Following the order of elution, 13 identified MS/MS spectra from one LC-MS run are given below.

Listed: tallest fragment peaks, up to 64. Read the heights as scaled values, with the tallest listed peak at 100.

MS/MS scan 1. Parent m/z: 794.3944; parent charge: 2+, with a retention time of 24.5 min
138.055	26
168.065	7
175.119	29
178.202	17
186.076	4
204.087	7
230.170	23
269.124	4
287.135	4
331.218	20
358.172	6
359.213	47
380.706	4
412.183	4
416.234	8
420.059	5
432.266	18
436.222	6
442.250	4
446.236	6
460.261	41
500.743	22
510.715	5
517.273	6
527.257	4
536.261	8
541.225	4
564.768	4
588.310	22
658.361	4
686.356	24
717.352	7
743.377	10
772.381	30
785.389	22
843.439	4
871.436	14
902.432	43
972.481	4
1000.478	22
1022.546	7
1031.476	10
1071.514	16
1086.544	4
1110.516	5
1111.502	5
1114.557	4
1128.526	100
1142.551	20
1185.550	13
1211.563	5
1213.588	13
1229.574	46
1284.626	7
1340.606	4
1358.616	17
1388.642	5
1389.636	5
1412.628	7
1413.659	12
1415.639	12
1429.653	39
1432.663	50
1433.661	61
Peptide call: (+229.16)-ETPEGQEAAAAER (almost certain, 99%)
Molecular formula: C62[13C]4H107N18[15N]O26 | Calculated monoisotopic mass: 1586.7739 Da | Taxon: Mus musculus
Fragment assignments: 175.119 y1 | 446.236 y4 | 517.273 y5 | 588.310 y6 | 717.352 y7 | 902.432 y9 | 1031.476 y10 | 1128.526 y11 | 564.768 y11(2+) | 1229.574 y12 | 359.213 b1 | 460.261 b2 | 686.356 b4 | 743.377 b5 | 871.436 b6 | 1000.478 b7 | 1071.514 b8 | 1142.551 b9 | 1213.588 b10 | 1284.626 b11 | 1413.659 b12 | 287.135 y2-NH3 | 358.172 y3-NH3 | 1110.516 y11-H2O | 1111.502 y11-NH3 | 1211.563 y12-H2O | 442.250 b2-H2O | 331.218 a1 | 432.266 a2 | 658.361 a4 | 843.439 a6 | 972.481 a7 | 1114.557 a9 | 785.389 precursor-H2O(2+) | 412.183 internal PEGQ | 541.225 internal PEGQE | 230.170 tag ion

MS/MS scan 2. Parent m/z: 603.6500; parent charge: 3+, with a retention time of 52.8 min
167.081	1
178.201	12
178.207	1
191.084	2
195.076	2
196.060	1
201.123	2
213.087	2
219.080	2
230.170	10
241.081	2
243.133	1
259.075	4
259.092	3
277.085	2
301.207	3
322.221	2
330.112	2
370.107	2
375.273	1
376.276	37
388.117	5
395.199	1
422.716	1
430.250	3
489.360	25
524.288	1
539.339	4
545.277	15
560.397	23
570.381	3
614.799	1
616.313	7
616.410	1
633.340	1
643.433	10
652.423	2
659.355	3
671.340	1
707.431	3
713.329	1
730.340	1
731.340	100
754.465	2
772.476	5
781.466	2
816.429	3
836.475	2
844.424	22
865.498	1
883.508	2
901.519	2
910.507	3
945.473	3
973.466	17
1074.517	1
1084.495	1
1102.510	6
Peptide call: (+229.16)-AEDADIEEM(+15.99)ALK(+229.16) (almost certain, 99%)
Molecular formula: C71[13C]8H131N15[15N]2O28S | Calculated monoisotopic mass: 1807.9279 Da | Taxon: Mus musculus
Fragment assignments: 376.276 y1 | 489.360 y2 | 560.397 y3 | 707.431 y4 | 836.475 y5 | 301.207 b1 | 430.250 b2 | 545.277 b3 | 616.313 b4 | 731.340 b5 | 844.424 b6 | 973.466 b7 | 1102.510 b8 | 643.433 y4-CH4SO | 772.476 y5-CH4SO | 901.519 y6-CH4SO | 713.329 b5-H2O | 1084.495 b8-H2O | 816.429 a6 | 945.473 a7 | 1074.517 a8 | 191.084 internal M(+15.99)A-CO | 219.080 internal M(+15.99)A | 241.081 internal EE-H2O | 243.133 internal IE | 259.075 internal EM(+15.99)-H2O | 259.092 internal EE | 277.085 internal EM(+15.99) | 230.170 tag ion

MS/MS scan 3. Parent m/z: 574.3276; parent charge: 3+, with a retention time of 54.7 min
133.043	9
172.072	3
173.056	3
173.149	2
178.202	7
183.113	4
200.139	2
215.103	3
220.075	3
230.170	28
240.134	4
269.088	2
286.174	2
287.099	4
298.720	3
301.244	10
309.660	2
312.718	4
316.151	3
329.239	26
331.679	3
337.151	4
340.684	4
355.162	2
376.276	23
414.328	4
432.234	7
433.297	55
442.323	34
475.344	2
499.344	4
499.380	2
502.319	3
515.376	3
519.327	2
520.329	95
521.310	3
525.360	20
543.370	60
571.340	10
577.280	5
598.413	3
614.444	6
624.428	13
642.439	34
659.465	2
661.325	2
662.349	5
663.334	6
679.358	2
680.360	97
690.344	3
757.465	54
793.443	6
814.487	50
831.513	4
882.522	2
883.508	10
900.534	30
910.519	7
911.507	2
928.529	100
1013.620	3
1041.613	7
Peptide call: (+229.16)-VITVDGNIC(+57.02)SGK(+229.16) (almost certain, 99%)
Molecular formula: C68[13C]8H131N17[15N]2O23S | Calculated monoisotopic mass: 1719.9595 Da | Taxon: Mus musculus
Fragment assignments: 376.276 y1 | 433.297 y2 | 520.329 y3 | 680.360 y4 | 340.684 y4(2+) | 793.443 y5 | 329.239 b1 | 442.323 b2 | 543.370 b3 | 642.439 b4 | 757.465 b5 | 814.487 b6 | 928.529 b7 | 1041.613 b8 | 502.319 y3-H2O | 662.349 y4-H2O | 663.334 y4-NH3 | 331.679 y4-H2O(2+) | 525.360 b3-H2O | 624.428 b4-H2O | 910.519 b7-H2O | 911.507 b7-NH3 | 301.244 a1 | 414.328 a2 | 515.376 a3 | 614.444 a4 | 900.534 a7 | 1013.620 a8 | 172.072 internal GN | 173.056 internal DG | 215.103 internal VD | 287.099 internal DGN | 316.151 internal TVD | 133.043 immonium C(cam) | 230.170 tag ion

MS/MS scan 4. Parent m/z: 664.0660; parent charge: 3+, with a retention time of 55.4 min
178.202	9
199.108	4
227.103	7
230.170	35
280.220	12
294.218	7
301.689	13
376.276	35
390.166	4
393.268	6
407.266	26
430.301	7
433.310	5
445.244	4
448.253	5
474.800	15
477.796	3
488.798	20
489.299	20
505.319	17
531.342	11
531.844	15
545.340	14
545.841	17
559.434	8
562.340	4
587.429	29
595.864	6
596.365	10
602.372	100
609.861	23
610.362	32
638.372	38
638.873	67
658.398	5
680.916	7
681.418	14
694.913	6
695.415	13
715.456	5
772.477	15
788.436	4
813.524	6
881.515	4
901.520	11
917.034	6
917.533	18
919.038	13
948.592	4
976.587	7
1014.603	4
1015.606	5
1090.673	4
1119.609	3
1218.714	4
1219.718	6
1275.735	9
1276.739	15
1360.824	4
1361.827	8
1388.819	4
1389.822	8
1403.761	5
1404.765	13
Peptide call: (+229.16)-K(+229.16)PEYLEGLPEK(+229.16) (almost certain, 99%)
Molecular formula: C84[13C]12H155N16[15N]3O25 | Calculated monoisotopic mass: 1989.1755 Da
Fragment assignments: 376.276 y1 | 505.319 y2 | 602.372 y3 | 301.689 y3(2+) | 715.456 y4 | 772.477 y5 | 901.520 y6 | 1014.603 y7 | 1403.761 y10 | 587.429 b1 | 294.218 b1(2+) | 813.524 b3 | 407.266 b3(2+) | 976.587 b4 | 488.798 b4(2+) | 545.340 b5(2+) | 1218.714 b6 | 609.861 b6(2+) | 1275.735 b7 | 638.372 b7(2+) | 1388.819 b8 | 694.913 b8(2+) | 559.434 a1 | 948.592 a4 | 1360.824 a8 | 199.108 internal PE-CO | 227.103 internal PE | 390.166 internal PEY | 230.170 tag ion | 489.299 b4(2+) M+1 | 545.841 b5(2+) M+1 | 610.362 b6(2+) M+1 | 1015.606 y7 M+1

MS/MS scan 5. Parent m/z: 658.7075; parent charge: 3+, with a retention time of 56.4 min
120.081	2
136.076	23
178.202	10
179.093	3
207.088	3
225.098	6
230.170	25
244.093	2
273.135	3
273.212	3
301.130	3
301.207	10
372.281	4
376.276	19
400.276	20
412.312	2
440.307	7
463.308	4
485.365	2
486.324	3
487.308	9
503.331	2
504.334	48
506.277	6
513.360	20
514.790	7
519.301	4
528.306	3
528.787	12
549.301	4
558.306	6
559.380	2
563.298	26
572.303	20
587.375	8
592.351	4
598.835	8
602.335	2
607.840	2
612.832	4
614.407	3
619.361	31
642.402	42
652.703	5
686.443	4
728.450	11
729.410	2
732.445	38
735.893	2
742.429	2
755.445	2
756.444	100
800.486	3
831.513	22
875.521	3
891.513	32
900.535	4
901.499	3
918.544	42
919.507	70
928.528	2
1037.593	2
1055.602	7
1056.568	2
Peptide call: (+229.16)-AVLENYHSVLDQK(+229.16) (almost certain, 99%)
Molecular formula: C83[13C]8H146N20[15N]2O26 | Calculated monoisotopic mass: 1973.0988 Da | Taxon: Mus musculus
Fragment assignments: 376.276 y1 | 504.334 y2 | 619.361 y3 | 732.445 y4 | 831.513 y5 | 918.544 y6 | 1055.602 y7 | 528.306 y7(2+) | 301.207 b1 | 400.276 b2 | 513.360 b3 | 642.402 b4 | 756.444 b5 | 919.507 b6 | 1056.568 b7 | 528.787 b7(2+) | 572.303 b8(2+) | 735.893 b11(2+) | 486.324 y2-H2O | 487.308 y2-NH3 | 602.335 y3-NH3 | 900.535 y6-H2O | 1037.593 y7-H2O | 519.301 y7-H2O(2+) | 901.499 b6-H2O | 563.298 b8-H2O(2+) | 612.832 b9-H2O(2+) | 273.212 a1 | 372.281 a2 | 485.365 a3 | 614.407 a4 | 728.450 a5 | 891.513 a6 | 652.703 precursor-H2O(3+) | 207.088 internal HS-H2O | 225.098 internal HS | 244.093 internal EN | 273.135 internal YH-CO | 301.130 internal YH | 136.076 immonium Y | 230.170 tag ion

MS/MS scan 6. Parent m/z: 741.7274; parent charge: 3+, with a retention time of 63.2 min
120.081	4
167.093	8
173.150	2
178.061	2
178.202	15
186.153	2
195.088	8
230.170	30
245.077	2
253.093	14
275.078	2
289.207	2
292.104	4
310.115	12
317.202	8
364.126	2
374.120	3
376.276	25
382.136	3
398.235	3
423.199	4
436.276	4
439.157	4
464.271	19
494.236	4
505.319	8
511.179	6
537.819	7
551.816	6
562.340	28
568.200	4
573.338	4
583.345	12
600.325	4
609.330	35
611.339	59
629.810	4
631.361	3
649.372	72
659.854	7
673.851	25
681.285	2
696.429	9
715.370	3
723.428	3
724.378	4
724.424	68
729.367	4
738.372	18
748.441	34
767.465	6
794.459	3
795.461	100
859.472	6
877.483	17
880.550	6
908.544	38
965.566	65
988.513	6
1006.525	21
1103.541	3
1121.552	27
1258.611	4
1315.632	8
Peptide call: (+229.16)-SFFIALGHDEEVSGEK(+229.16) (almost certain, 99%)
Molecular formula: C95[13C]8H157N21[15N]2O31 | Calculated monoisotopic mass: 2222.1625 Da | Taxon: Mus musculus
Fragment assignments: 376.276 y1 | 505.319 y2 | 562.340 y3 | 649.372 y4 | 748.441 y5 | 877.483 y6 | 1006.525 y7 | 1121.552 y8 | 1258.611 y9 | 629.810 y9(2+) | 1315.632 y10 | 317.202 b1 | 464.271 b2 | 611.339 b3 | 724.424 b4 | 795.461 b5 | 908.544 b6 | 965.566 b7 | 551.816 b8(2+) | 609.330 b9(2+) | 673.851 b10(2+) | 738.372 b11(2+) | 631.361 y4-H2O | 859.472 y6-H2O | 988.513 y7-H2O | 1103.541 y8-H2O | 600.325 b9-H2O(2+) | 729.367 b11-H2O(2+) | 289.207 a1 | 436.276 a2 | 583.345 a3 | 696.429 a4 | 767.465 a5 | 880.550 a6 | 167.093 internal GH-CO | 195.088 internal GH | 245.077 internal DE | 253.093 internal HD | 310.115 internal GHD | 364.126 internal HDE-H2O | 374.120 internal DEE | 382.136 internal HDE | 423.199 internal LGHD | 439.157 internal GHDE | 511.179 internal HDEE | 120.081 immonium F | 230.170 tag ion

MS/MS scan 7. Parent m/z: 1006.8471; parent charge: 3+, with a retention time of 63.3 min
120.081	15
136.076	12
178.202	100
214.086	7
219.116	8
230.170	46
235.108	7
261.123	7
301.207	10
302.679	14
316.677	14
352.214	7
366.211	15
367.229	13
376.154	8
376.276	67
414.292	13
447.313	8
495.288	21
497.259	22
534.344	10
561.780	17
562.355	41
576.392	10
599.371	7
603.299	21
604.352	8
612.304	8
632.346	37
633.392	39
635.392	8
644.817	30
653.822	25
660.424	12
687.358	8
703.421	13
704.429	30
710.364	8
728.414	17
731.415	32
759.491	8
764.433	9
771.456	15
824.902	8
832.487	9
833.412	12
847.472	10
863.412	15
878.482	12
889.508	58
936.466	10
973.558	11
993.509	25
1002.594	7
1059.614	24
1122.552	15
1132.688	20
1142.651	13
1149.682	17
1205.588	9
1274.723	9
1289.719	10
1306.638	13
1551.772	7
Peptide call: (+229.16)-HQHVFDETTLNNFM(+15.99)GLGQAAWK(+229.16) (almost certain, 99%)
Molecular formula: C130[13C]8H206N34[15N]2O38S | Calculated monoisotopic mass: 3017.5224 Da | Taxon: Mus musculus
Fragment assignments: 376.276 y1 | 562.355 y2 | 633.392 y3 | 704.429 y4 | 832.487 y5 | 889.508 y6 | 1002.594 y7 | 1059.614 y8 | 367.229 b1 | 495.288 b2 | 632.346 b3 | 316.677 b3(2+) | 731.415 b4 | 366.211 b4(2+) | 878.482 b5 | 993.509 b6 | 497.259 b6(2+) | 1122.552 b7 | 561.780 b7(2+) | 612.304 b8(2+) | 1551.772 b11 | 833.412 b12(2+) | 1142.651 y9-CH4SO | 1289.719 y10-CH4SO | 1205.588 b8-H2O | 603.299 b8-H2O(2+) | 1306.638 b9-H2O | 653.822 b9-H2O(2+) | 710.364 b10-H2O(2+) | 824.902 b12-NH3(2+) | 604.352 a3 | 703.421 a4 | 120.081 immonium F | 230.170 tag ion

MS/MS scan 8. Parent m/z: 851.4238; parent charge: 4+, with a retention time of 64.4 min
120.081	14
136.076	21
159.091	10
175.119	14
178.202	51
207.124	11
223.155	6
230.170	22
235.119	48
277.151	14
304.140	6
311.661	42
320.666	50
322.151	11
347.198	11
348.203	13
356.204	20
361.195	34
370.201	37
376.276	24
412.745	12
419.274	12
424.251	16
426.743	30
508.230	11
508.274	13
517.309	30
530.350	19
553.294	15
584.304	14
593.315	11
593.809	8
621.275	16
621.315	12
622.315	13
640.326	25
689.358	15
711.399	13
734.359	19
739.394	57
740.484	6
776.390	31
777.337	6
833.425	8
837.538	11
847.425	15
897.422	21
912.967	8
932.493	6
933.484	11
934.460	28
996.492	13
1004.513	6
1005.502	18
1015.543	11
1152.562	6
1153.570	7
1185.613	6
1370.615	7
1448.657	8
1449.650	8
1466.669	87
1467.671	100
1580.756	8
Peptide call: (+229.16)-GHESVIYSTIWSPHIPGC(+57.02)FASASGDQTLR (almost certain, 99%)
Molecular formula: C148[13C]4H229N40[15N]O46S | Calculated monoisotopic mass: 3401.6666 Da | Taxon: Mus musculus
Fragment assignments: 175.119 y1 | 517.309 y4 | 689.358 y6 | 776.390 y7 | 847.425 y8 | 934.460 y9 | 1005.502 y10 | 1152.562 y11 | 1466.669 y14 | 424.251 b2 | 553.294 b3 | 277.151 b3(2+) | 640.326 b4 | 320.666 b4(2+) | 739.394 b5 | 370.201 b5(2+) | 426.743 b6(2+) | 1015.543 b7 | 508.274 b7(2+) | 1448.657 y14-H2O | 1449.650 y14-NH3 | 622.315 b4-H2O | 311.661 b4-H2O(2+) | 361.195 b5-H2O(2+) | 1185.613 b9-H2O | 593.315 b9-H2O(2+) | 711.399 a5 | 207.124 internal PH-CO | 235.119 internal PH | 304.140 internal SPH-H2O | 322.151 internal SPH | 348.203 internal PHI | 508.230 internal WSPH | 120.081 immonium F | 136.076 immonium Y | 159.091 immonium W | 230.170 tag ion | 1153.570 y11 M+1 | 1467.671 y14 M+1

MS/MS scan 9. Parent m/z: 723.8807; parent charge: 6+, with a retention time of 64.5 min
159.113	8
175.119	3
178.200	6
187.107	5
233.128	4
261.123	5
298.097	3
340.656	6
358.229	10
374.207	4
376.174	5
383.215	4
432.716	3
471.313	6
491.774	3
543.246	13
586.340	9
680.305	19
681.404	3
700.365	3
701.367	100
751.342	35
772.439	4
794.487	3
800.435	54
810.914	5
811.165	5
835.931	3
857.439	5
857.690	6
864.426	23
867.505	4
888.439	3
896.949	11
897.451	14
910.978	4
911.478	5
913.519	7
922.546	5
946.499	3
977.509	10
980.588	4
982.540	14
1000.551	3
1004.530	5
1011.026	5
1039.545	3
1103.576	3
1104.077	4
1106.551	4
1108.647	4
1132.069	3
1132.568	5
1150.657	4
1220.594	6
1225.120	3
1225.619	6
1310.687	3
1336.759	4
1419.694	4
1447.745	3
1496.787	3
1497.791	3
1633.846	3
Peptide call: (+229.16)-QIDDVLSVASVRPAVLQVEC(+57.02)HPYLAQNELIAHC(+57.02)HAR (almost certain, 99%)
Molecular formula: C186[13C]4H306N55[15N]O56S2 | Calculated monoisotopic mass: 4337.2364 Da | Taxon: Mus musculus
Fragment assignments: 175.119 y1 | 383.215 y3 | 543.246 y4 | 680.305 y5 | 340.656 y5(2+) | 751.342 y6 | 376.174 y6(2+) | 864.426 y7 | 432.716 y7(2+) | 977.509 y8 | 1106.551 y9 | 1220.594 y10 | 1419.694 y12 | 896.949 y15(2+) | 358.229 b1 | 471.313 b2 | 586.340 b3 | 701.367 b4 | 800.435 b5 | 913.519 b6 | 1000.551 b7 | 888.439 y15-NH3(2+) | 982.540 b7-H2O | 772.439 a5 | 159.113 internal SV-CO | 187.107 internal SV | 233.128 internal PY-CO | 261.123 internal PY | 298.097 internal C(+57.02)H | 374.207 internal PYL | 897.451 y15(2+) M+1

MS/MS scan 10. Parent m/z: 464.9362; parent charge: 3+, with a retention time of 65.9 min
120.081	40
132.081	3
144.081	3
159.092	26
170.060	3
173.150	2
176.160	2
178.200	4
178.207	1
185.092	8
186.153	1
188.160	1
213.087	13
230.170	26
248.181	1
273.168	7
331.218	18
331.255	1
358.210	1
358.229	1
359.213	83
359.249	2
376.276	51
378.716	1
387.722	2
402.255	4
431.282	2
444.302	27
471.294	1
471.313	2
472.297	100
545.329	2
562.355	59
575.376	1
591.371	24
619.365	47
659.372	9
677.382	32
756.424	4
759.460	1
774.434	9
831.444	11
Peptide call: (+229.16)-ELFPDWK(+229.16) (almost certain, 99%)
Molecular formula: C62[13C]8H103N11[15N]2O16 | Calculated monoisotopic mass: 1391.7855 Da | Taxon: Mus musculus
Fragment assignments: 376.276 y1 | 562.355 y2 | 677.382 y3 | 774.434 y4 | 387.722 y4(2+) | 359.213 b1 | 472.297 b2 | 619.365 b3 | 831.444 b5 | 359.249 y1-NH3 | 545.329 y2-NH3 | 273.168 y2-NH3(2+) | 659.372 y3-H2O | 756.424 y4-H2O | 378.716 y4-H2O(2+) | 331.218 a1 | 444.302 a2 | 591.371 a3 | 185.092 internal PD-CO | 213.087 internal PD | 358.210 internal LFP | 120.081 immonium F | 159.092 immonium W | 230.170 tag ion

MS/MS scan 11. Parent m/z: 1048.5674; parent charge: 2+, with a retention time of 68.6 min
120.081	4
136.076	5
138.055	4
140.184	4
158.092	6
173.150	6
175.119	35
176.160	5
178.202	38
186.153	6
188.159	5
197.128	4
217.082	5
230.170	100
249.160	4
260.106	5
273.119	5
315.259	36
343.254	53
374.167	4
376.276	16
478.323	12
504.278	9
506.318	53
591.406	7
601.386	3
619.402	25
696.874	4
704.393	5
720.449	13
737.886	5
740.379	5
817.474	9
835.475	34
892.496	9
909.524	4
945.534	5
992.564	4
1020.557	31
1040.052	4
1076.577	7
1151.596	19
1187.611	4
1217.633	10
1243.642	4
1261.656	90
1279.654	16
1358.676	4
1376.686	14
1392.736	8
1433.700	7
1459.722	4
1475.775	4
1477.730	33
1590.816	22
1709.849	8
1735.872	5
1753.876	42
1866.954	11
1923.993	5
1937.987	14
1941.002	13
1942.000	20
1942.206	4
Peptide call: (+229.16)-IYITDGQMQLTVLTDR (almost certain, 99%)
Molecular formula: C89[13C]4H155N22[15N]O29S | Calculated monoisotopic mass: 2095.1186 Da | Taxon: Mus musculus
Fragment assignments: 175.119 y1 | 504.278 y4 | 704.393 y6 | 817.474 y7 | 945.534 y8 | 1076.577 y9 | 1261.656 y11 | 1376.686 y12 | 1477.730 y13 | 1590.816 y14 | 1753.876 y15 | 343.254 b1 | 506.318 b2 | 619.402 b3 | 720.449 b4 | 835.475 b5 | 892.496 b6 | 1020.557 b7 | 1151.596 b8 | 1279.654 b9 | 1392.736 b10 | 158.092 y1-NH3 | 273.119 y2-NH3 | 374.167 y3-NH3 | 1187.611 y10-NH3 | 1243.642 y11-H2O | 1358.676 y12-H2O | 1459.722 y13-H2O | 1735.872 y15-H2O | 601.386 b3-H2O | 1475.775 b11-H2O | 315.259 a1 | 478.323 a2 | 591.406 a3 | 992.564 a7 | 1040.052 precursor-NH3(2+) | 217.082 internal TD | 260.106 internal QM | 136.076 immonium Y | 230.170 tag ion

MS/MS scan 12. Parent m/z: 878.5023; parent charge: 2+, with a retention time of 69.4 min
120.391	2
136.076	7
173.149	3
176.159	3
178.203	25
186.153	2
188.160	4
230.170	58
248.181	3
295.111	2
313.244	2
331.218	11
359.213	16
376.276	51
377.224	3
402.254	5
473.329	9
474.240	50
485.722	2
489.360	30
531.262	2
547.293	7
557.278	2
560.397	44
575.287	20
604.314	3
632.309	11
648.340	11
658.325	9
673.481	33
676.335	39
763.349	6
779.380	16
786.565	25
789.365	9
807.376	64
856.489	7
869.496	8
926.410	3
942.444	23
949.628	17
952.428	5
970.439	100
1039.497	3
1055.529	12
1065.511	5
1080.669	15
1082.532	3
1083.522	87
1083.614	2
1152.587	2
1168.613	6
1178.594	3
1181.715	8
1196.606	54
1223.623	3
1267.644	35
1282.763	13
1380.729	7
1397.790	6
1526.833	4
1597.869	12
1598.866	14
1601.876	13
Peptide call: (+229.16)-EDTTMYLLALK(+229.16) (almost certain, 99%)
Molecular formula: C74[13C]8H136N14[15N]2O23S | Calculated monoisotopic mass: 1754.9894 Da | Taxon: Mus musculus
Fragment assignments: 376.276 y1 | 489.360 y2 | 560.397 y3 | 673.481 y4 | 786.565 y5 | 949.628 y6 | 1080.669 y7 | 1181.715 y8 | 1282.763 y9 | 1397.790 y10 | 359.213 b1 | 474.240 b2 | 575.287 b3 | 676.335 b4 | 807.376 b5 | 970.439 b6 | 1083.522 b7 | 1196.606 b8 | 1267.644 b9 | 1380.729 b10 | 557.278 b3-H2O | 658.325 b4-H2O | 789.365 b5-H2O | 952.428 b6-H2O | 1065.511 b7-H2O | 1178.594 b8-H2O | 331.218 a1 | 547.293 a3 | 648.340 a4 | 779.380 a5 | 942.444 a6 | 1055.529 a7 | 1168.613 a8 | 869.496 precursor-H2O(2+) | 295.111 internal MY | 136.076 immonium Y | 230.170 tag ion

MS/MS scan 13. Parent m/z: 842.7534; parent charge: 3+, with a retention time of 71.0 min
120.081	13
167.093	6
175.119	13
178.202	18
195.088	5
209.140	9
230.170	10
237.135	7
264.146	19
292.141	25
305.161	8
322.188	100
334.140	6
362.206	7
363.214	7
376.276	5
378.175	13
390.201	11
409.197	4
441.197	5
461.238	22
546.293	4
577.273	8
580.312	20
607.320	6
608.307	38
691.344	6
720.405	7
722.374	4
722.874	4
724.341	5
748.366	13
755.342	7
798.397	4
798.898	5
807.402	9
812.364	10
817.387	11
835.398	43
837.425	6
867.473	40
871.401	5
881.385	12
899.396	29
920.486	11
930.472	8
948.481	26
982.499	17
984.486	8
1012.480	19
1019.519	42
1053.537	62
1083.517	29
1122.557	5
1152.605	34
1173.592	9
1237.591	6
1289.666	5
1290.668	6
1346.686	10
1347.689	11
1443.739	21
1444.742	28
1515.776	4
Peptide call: (+229.16)-C(+57.02)AFM(+15.99)GSLAPGHVADFLVADFR (almost certain, 99%)
Molecular formula: C111[13C]4H173N28[15N]O31S2 | Calculated monoisotopic mass: 2525.2398 Da | Taxon: Mus musculus
Fragment assignments: 175.119 y1 | 322.188 y2 | 607.320 y5 | 720.405 y6 | 867.473 y7 | 982.499 y8 | 1053.537 y9 | 1152.605 y10 | 1289.666 y11 | 1346.686 y12 | 1443.739 y13 | 722.374 y13(2+) | 390.201 b1 | 461.238 b2 | 608.307 b3 | 755.342 b4 | 812.364 b5 | 899.396 b6 | 1012.480 b7 | 1083.517 b8 | 1237.591 b10 | 305.161 y2-NH3 | 691.344 b4-CH4SO | 748.366 b5-CH4SO | 835.398 b6-CH4SO | 881.385 b6-H2O | 948.481 b7-CH4SO | 1019.519 b8-CH4SO | 1173.592 b10-CH4SO | 362.206 a1 | 580.312 a3 | 871.401 a6 | 984.486 a7 | 167.093 internal GH-CO | 195.088 internal GH | 209.140 internal HV-CO | 237.135 internal HV | 292.141 internal PGH | 334.140 internal ADF | 577.273 internal PGHVAD | 120.081 immonium F | 230.170 tag ion | 722.874 y13(2+) M+1 | 1290.668 y11 M+1 | 1347.689 y12 M+1 | 1444.742 y13 M+1

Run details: Source organism: Mus musculus. The sample: run type: fraction series; material: liver; genotype: Hlcs floxed; time: 24 h fasted; tmt mix: eGFP-injected control and iCre-injected Hlcs liver knockout; fraction: 8. The peptides result from digestion with trypsin. Acquisition details: instrument Orbitrap Fusion Lumos, fragmentation HCD.